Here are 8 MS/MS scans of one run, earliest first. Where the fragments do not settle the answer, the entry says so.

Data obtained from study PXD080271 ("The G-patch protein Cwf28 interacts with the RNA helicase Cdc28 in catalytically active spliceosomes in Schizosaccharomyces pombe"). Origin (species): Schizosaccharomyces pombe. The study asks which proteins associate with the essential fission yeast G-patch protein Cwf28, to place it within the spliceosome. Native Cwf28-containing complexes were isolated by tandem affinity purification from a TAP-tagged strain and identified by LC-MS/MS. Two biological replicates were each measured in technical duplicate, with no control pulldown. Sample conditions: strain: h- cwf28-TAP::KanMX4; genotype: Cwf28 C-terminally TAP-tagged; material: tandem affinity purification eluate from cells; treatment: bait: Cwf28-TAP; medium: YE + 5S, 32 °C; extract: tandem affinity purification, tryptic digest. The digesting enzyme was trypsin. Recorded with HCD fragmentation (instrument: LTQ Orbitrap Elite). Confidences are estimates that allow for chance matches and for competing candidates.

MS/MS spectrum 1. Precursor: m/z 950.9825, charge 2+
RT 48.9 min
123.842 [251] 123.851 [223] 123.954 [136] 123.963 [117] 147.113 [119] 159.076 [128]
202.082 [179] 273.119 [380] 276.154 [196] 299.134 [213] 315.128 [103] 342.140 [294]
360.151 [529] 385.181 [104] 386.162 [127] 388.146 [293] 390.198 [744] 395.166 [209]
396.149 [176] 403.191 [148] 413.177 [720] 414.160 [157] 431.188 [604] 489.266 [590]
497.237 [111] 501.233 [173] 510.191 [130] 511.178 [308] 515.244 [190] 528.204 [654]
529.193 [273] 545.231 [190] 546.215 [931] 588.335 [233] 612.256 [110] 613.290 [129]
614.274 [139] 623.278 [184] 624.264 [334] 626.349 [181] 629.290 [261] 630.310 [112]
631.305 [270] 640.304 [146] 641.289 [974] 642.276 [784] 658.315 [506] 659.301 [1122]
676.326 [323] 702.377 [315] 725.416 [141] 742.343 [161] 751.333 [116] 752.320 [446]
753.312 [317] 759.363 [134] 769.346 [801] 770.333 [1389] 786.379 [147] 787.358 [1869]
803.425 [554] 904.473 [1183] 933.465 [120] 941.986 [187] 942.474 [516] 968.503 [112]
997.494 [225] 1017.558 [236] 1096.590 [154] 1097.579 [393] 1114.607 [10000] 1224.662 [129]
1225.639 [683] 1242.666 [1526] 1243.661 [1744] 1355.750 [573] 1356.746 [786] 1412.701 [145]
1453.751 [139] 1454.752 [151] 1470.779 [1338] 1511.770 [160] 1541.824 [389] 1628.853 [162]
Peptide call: SANSAN(+0.98)LQPITTNVVNEK
Reliability: very likely
Monoisotopic mass: 1899.9538 Da | Protein match: Pre-mRNA-splicing factor cwf28 (cwf28, O43031) | Observed mass: 1899.950 Da
Labelled peaks: 147.113 = y1, 276.154 = y2, 390.198 = y3, 489.266 = y4, 588.335 = y5, 702.377 = y6, 803.425 = y7, 904.473 = y8, 1017.558 = y9, 1114.607 = y10, 1242.666 = y11, 1355.750 = y12, 1470.779 = y13, 1541.824 = y14, 1628.853 = y15, 159.076 = b2, 273.119 = b3, 360.151 = b4, 431.188 = b5, 546.215 = b6, 659.301 = b7, 787.358 = b8, 997.494 = b10, 1412.701 = b14, 1511.770 = b15, 1096.590 = y10-H2O, 1097.579 = y10-NH3, 1224.662 = y11-H2O, 1225.639 = y11-NH3, 1453.751 = y13-NH3, 342.140 = b4-H2O, 413.177 = b5-H2O, 414.160 = b5-NH3, 528.204 = b6-H2O, 529.193 = b6-NH3, 641.289 = b7-H2O, 642.276 = b7-NH3, 769.346 = b8-H2O, 770.333 = b8-NH3, 403.191 = a5, 631.305 = a7, 759.363 = a8, 941.986 = parent-H2O^2, 942.474 = parent-NH3^2, 202.082 = internal-NS, 388.146 = internal-NSAN(+0.98), 626.349 = internal-PITTNV, 1243.661 = y11+i, 1356.746 = y12+i, 1454.752 = y13-NH3+i

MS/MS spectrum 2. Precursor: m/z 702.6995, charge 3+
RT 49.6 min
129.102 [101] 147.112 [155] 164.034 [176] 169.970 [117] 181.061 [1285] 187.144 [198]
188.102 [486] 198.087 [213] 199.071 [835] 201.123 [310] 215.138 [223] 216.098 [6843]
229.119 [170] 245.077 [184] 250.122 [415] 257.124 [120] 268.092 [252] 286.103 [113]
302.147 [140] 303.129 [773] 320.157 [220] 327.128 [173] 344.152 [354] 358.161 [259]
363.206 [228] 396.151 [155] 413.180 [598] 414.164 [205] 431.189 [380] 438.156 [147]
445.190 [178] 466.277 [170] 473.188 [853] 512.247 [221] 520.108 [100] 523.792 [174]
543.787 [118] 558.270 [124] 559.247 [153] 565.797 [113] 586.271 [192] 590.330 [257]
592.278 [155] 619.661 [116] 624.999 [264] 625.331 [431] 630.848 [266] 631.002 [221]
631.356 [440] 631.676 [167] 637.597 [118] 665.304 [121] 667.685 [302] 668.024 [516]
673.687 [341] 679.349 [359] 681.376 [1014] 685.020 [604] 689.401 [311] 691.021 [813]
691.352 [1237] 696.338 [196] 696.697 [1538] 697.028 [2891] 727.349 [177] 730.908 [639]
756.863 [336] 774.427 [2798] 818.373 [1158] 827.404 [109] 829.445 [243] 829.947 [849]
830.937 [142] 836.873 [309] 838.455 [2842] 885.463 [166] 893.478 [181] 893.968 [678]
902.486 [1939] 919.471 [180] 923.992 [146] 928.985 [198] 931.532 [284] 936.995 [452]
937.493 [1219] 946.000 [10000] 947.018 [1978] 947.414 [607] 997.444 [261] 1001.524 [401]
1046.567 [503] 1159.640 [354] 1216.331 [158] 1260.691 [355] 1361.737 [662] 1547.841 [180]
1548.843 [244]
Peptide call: SQSQQSVTTIDNKVNLLCK
Reliability: near certain
Monoisotopic mass: 2105.0787 Da | Protein match: Elongator complex protein 1 (elp1, O59704) | Observed mass: 2105.077 Da
Labelled peaks: 147.112 = y1, 250.122 = y2, 363.206 = y3, 590.330 = y5, 689.401 = y6, 931.532 = y8, 466.277 = y8^2, 1046.567 = y9, 523.792 = y9^2, 1159.640 = y10, 1260.691 = y11, 630.848 = y11^2, 1361.737 = y12, 681.376 = y12^2, 730.908 = y13^2, 1547.841 = y14, 774.427 = y14^2, 838.455 = y15^2, 902.486 = y16^2, 946.000 = y17^2, 631.002 = y17^3, 673.687 = y18^3, 216.098 = b2, 303.129 = b3, 431.189 = b4, 559.247 = b5, 928.985 = b17^2, 129.102 = y1-H2O, 829.445 = y15-H2O^2, 829.947 = y15-NH3^2, 893.478 = y16-H2O^2, 893.968 = y16-NH3^2, 936.995 = y17-H2O^2, 937.493 = y17-NH3^2, 1001.524 = y18-NH3^2, 198.087 = b2-H2O, 199.071 = b2-NH3, 286.103 = b3-NH3, 413.180 = b4-H2O, 414.164 = b4-NH3, 188.102 = a2, 696.697 = parent-H2O^3, 697.028 = parent-NH3^3, 187.144 = internal-TI-CO, 201.123 = internal-VT, 215.138 = internal-TI, 229.119 = internal-ID, 257.124 = internal-QQ, 1548.843 = y14+i

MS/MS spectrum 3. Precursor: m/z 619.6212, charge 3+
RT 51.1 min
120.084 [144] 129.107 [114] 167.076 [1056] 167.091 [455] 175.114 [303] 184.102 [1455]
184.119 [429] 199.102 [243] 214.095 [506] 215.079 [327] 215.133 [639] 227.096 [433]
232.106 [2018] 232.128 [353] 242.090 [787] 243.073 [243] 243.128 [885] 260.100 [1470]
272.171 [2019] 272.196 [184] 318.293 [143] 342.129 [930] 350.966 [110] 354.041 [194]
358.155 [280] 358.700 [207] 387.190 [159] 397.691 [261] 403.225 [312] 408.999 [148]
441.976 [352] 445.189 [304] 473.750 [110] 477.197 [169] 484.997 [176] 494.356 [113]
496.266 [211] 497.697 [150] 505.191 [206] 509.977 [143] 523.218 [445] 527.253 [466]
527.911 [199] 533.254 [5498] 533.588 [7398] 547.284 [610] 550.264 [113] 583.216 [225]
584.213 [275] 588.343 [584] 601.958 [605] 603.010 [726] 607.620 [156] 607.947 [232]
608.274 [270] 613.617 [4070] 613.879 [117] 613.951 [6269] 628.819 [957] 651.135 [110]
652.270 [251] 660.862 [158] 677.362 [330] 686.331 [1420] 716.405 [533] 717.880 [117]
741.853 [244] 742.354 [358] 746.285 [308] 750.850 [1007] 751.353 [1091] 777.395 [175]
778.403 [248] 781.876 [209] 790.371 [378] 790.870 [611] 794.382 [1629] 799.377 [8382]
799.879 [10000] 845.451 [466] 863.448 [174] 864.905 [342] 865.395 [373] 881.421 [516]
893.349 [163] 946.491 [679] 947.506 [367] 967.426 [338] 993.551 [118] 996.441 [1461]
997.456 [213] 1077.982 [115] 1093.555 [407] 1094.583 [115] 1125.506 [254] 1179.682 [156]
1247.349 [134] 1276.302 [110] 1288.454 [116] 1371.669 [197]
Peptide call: QMPEDYFTEQGKLDR
Reliability: near certain
Monoisotopic mass: 1855.8411 Da | Protein match: Pre-mRNA-splicing factor ATP-dependent RNA helicase-like protein cdc28 (cdc28, Q10752) | Observed mass: 1855.842 Da
Labelled peaks: 403.225 = y3, 588.343 = y5, 716.405 = y6, 358.700 = y6^2, 845.451 = y7, 946.491 = y8, 473.750 = y8^2, 1093.555 = y9, 547.284 = y9^2, 628.819 = y10^2, 1371.669 = y11, 686.331 = y11^2, 750.850 = y12^2, 799.377 = y13^2, 533.254 = y13^3, 864.905 = y14^2, 741.853 = y12-H2O^2, 790.371 = y13-H2O^2, 790.870 = y13-NH3^2, 583.216 = b5-H2O, 584.213 = b5-NH3, 746.285 = b6-H2O, 893.349 = b7-H2O, 613.617 = parent-H2O^3, 613.951 = parent-NH3^3, 342.129 = internal-PED, 505.191 = internal-PEDY, 533.588 = y13^3+i, 742.354 = y12-H2O^2+i, 751.353 = y12^2+i, 799.879 = y13^2+i

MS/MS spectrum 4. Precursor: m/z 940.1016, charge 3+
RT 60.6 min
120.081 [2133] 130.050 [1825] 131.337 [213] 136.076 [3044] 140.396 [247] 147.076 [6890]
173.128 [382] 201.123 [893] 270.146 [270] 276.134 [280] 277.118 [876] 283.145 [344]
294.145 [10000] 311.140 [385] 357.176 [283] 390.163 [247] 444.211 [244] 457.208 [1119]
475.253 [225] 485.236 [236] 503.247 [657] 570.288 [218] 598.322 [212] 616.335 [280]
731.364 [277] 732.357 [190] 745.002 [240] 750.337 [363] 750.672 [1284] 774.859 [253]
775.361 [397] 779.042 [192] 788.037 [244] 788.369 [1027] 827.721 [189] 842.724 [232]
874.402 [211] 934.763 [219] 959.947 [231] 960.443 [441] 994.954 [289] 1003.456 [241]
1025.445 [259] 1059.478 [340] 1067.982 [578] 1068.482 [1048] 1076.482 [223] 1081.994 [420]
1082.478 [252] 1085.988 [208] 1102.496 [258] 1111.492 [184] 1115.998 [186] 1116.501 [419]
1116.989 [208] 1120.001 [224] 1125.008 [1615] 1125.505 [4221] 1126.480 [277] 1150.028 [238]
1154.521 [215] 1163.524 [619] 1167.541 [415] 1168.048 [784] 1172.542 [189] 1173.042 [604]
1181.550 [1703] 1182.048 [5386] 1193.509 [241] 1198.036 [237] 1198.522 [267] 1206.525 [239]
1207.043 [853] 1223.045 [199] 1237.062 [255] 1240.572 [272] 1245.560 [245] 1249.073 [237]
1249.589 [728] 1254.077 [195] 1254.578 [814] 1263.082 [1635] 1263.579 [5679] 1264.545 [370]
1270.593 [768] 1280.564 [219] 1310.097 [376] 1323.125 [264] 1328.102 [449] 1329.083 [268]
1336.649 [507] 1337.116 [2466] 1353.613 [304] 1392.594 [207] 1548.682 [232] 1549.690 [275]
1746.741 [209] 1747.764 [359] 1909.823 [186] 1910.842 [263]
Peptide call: TIVQVADEKHEHDSSQYSDTTPTTE
Reliability: long shot
Alternative assignments: QSGTVNQNEKEEWENTFNVM(+15.99)FNR with an M+1 precursor (long shot); QSGTVN(+0.98)QNEKEEWENTFNVM(+15.99)FNR (long shot)
Observed mass: 2817.283 Da
Labelled peaks, assuming the first: 130.050 = y1-H2O, 1076.482 = b19-H2O^2, 136.076 = imm(Y)

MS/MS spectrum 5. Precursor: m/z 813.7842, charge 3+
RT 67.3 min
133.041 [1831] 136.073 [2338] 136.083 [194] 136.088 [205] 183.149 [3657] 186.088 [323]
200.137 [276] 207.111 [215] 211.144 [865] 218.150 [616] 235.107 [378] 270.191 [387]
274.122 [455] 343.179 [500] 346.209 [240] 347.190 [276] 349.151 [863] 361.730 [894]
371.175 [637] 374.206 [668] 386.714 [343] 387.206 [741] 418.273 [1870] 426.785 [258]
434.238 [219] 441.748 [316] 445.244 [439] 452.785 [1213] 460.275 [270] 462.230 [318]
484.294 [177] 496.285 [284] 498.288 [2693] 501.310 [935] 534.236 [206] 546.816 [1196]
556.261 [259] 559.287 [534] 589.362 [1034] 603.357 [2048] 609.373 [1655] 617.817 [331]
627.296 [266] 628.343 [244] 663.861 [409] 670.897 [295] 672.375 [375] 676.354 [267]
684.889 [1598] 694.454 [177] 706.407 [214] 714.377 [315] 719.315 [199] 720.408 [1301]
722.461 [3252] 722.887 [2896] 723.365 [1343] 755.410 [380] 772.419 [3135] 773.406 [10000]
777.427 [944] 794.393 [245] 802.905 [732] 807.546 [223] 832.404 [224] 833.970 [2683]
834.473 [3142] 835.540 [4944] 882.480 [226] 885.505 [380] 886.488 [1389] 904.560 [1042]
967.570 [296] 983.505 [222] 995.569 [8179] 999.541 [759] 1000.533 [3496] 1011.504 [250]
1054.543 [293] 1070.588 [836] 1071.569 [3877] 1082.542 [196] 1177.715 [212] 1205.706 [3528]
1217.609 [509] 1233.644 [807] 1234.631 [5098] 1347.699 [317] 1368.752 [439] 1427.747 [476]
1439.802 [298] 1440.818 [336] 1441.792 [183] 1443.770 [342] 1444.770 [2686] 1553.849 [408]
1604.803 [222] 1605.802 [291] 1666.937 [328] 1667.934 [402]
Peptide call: RIPEIILC(+57.02)PIYANLPSELQ(+0.98)AK
Reliability: very likely
Monoisotopic mass: 2438.3243 Da | Protein match: Pre-mRNA-splicing factor ATP-dependent RNA helicase-like protein cdc28 (cdc28, Q10752) | Observed mass: 2438.331 Da
Labelled peaks: 218.150 = y2, 347.190 = y3, 460.275 = y4, 676.354 = y6, 773.406 = y7, 387.206 = y7^2, 886.488 = y8, 1000.533 = y9, 1071.569 = y10, 1234.631 = y11, 617.817 = y11^2, 1347.699 = y12, 1444.770 = y13, 722.887 = y13^2, 1604.803 = y14, 802.905 = y14^2, 270.191 = b2, 496.285 = b4, 609.373 = b5, 722.461 = b6, 361.730 = b6^2, 835.540 = b7, 418.273 = b7^2, 995.569 = b8, 498.288 = b8^2, 546.816 = b9^2, 1205.706 = b10, 603.357 = b10^2, 1368.752 = b11, 684.889 = b11^2, 1439.802 = b12, 720.408 = b12^2, 1553.849 = b13, 777.427 = b13^2, 1666.937 = b14, 833.970 = b14^2, 200.137 = y2-H2O, 983.505 = y9-NH3, 1054.543 = y10-NH3, 1217.609 = y11-NH3, 1427.747 = y13-NH3, 714.377 = y13-NH3^2, 794.393 = y14-NH3^2, 807.546 = a7, 967.570 = a8, 1177.715 = a10, 183.149 = internal-IP-CO, 186.088 = internal-AN, 207.111 = internal-YA-CO, 211.144 = internal-IP, 235.107 = internal-YA, 274.122 = internal-LC(+57.02), 349.151 = internal-YAN, 371.175 = internal-LC(+57.02)P, 374.206 = internal-PIY, 445.244 = internal-PIYA, 534.236 = internal-C(+57.02)PIY, 556.261 = internal-PSELQ(+0.98), 559.287 = internal-PIYAN, 627.296 = internal-PSELQ(+0.98)A, 672.375 = internal-PIYANL, 136.073 = imm(Y), 834.473 = b14^2+i, 1605.802 = y14+i, 1667.934 = b14+i

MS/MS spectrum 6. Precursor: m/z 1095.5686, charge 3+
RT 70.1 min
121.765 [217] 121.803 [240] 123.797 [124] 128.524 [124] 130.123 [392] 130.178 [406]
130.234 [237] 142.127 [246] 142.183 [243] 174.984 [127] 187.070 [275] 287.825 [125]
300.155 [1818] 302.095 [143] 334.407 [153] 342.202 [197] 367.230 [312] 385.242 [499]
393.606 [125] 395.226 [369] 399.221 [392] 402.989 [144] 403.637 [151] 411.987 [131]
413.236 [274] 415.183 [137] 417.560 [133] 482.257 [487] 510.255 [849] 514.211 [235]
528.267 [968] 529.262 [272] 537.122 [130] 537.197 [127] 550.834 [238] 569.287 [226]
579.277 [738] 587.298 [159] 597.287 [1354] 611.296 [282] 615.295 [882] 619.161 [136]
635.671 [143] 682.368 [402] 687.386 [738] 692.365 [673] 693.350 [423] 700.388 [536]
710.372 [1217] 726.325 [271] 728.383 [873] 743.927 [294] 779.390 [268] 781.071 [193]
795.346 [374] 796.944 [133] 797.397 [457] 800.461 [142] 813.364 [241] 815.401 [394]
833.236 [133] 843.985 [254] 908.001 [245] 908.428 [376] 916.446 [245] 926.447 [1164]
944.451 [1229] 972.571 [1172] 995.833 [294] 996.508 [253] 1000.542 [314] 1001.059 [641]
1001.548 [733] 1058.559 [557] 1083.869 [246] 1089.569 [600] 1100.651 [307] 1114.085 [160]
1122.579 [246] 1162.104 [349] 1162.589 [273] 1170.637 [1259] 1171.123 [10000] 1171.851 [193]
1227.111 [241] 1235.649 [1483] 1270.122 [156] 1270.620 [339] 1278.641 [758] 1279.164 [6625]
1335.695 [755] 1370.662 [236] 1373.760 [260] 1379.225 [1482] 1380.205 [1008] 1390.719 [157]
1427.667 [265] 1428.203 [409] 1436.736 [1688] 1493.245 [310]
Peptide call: EGLLDSISEPQDGQ(+0.98)QSLLSWKPSGSVLATIK
Reliability: toss-up
Alternative assignments: EGLLDSISEPQDGQQ(+0.98)SLLSWKPSGSVLATIK (toss-up)
The fragments leave the site open.
Protein match: Elongator complex protein 1 (elp1, O59704) | Observed mass: 3283.684 Da
Labelled peaks, assuming the first: 972.571 = y10, 1100.651 = y11, 550.834 = y11^2, 1373.760 = y13, 687.386 = y13^2, 743.927 = y14^2, 800.461 = y15^2, 843.985 = y16^2, 908.001 = y17^2, 1001.059 = y19^2, 1058.559 = y20^2, 1122.579 = y21^2, 1171.123 = y22^2, 1235.649 = y23^2, 1279.164 = y24^2, 1335.695 = y25^2, 1379.225 = y26^2, 1436.736 = y27^2, 1493.245 = y28^2, 187.070 = b2, 300.155 = b3, 413.236 = b4, 528.267 = b5, 615.295 = b6, 728.383 = b7, 815.401 = b8, 944.451 = b9, 1370.662 = b26^2, 1114.085 = y21-NH3^2, 1162.104 = y22-H2O^2, 1162.589 = y22-NH3^2, 1227.111 = y23-NH3^2, 1270.620 = y24-NH3^2, 1428.203 = y27-NH3^2, 395.226 = b4-H2O, 510.255 = b5-H2O, 597.287 = b6-H2O, 710.372 = b7-H2O, 797.397 = b8-H2O, 926.447 = b9-H2O, 385.242 = a4, 587.298 = a6, 700.388 = a7, 1089.569 = parent-H2O^3, 302.095 = internal-DGQ(+0.98), 342.202 = internal-LLD, 399.221 = internal-GLLD

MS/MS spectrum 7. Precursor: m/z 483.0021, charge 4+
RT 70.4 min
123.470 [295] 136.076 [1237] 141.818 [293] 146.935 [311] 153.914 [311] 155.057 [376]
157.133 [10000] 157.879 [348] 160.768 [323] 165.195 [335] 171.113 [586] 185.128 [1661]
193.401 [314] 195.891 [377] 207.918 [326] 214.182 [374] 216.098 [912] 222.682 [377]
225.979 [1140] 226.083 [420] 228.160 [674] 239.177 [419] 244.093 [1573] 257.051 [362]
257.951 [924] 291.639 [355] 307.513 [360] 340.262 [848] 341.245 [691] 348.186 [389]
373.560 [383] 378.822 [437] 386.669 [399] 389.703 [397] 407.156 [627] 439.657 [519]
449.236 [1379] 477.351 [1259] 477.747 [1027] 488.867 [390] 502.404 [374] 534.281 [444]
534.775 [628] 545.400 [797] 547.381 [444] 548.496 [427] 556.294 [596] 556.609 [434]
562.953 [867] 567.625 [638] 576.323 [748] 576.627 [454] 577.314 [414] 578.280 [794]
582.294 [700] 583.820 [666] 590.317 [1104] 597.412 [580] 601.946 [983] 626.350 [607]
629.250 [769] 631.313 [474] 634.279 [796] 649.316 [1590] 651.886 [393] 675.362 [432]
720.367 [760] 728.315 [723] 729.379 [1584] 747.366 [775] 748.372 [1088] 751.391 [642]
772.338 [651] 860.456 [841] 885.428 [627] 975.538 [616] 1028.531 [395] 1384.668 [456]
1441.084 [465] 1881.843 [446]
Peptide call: unassigned
Observed mass: 1927.979 Da

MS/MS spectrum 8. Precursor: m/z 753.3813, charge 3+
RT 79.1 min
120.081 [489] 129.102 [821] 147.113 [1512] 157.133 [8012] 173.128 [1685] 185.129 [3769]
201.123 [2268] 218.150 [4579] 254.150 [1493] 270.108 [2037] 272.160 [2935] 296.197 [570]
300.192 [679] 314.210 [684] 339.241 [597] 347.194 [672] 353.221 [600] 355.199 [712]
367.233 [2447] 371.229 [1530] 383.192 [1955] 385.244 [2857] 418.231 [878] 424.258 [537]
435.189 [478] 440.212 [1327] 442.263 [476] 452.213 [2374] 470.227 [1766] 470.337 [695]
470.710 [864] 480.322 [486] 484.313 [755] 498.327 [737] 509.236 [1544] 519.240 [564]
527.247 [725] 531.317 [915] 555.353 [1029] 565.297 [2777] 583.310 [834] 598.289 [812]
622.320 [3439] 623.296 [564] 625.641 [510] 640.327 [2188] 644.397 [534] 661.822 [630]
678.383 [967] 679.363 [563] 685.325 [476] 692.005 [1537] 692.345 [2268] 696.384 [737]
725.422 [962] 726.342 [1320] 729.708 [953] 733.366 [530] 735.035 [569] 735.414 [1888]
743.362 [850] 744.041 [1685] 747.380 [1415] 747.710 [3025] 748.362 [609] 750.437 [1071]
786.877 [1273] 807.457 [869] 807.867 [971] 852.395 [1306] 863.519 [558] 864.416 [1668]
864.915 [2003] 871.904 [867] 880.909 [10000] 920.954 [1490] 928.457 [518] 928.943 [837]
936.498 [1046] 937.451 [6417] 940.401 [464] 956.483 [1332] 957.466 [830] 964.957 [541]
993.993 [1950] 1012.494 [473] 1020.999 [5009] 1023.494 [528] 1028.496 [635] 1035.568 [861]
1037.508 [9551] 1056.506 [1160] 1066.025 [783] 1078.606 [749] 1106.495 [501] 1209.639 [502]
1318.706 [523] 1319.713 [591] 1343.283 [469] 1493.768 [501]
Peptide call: AISLLGMSEPSVVEYLIAEAK, carrying a calcium ion in place of two protons (+37.947 Da) at an undetermined site
Reliability: very likely
Protein match: Pre-mRNA-splicing factor ATP-dependent RNA helicase-like protein cdc28 (cdc28, Q10752) | Observed mass: 2257.122 Da
Labelled peaks: 147.113 = y1, 218.150 = y2, 347.194 = y3, 418.231 = y4, 531.317 = y5, 644.397 = y6, 807.457 = y7, 936.498 = y8, 1035.568 = y9, 743.362 = y13^2, 786.877 = y14^2, 852.395 = y15^2, 880.909 = y16^2, 937.451 = y17^2, 993.993 = y18^2, 1037.508 = y19^2, 692.005 = y19^3, 185.129 = b2, 272.160 = b3, 385.244 = b4, 498.327 = b5, 555.353 = b6, 940.401 = b9, 129.102 = y1-H2O, 201.123 = y2-NH3, 871.904 = y16-H2O^2, 928.457 = y17-H2O^2, 928.943 = y17-NH3^2, 1028.496 = y19-H2O^2, 254.150 = b3-H2O, 367.233 = b4-H2O, 480.322 = b5-H2O, 1106.495 = b11-H2O, 157.133 = a2, 470.337 = a5, 747.380 = parent-H2O^3, 747.710 = parent-NH3^3, 296.197 = internal-ISL-H2O, 314.210 = internal-ISL, 371.229 = internal-SLLG, 692.345 = y19^3+i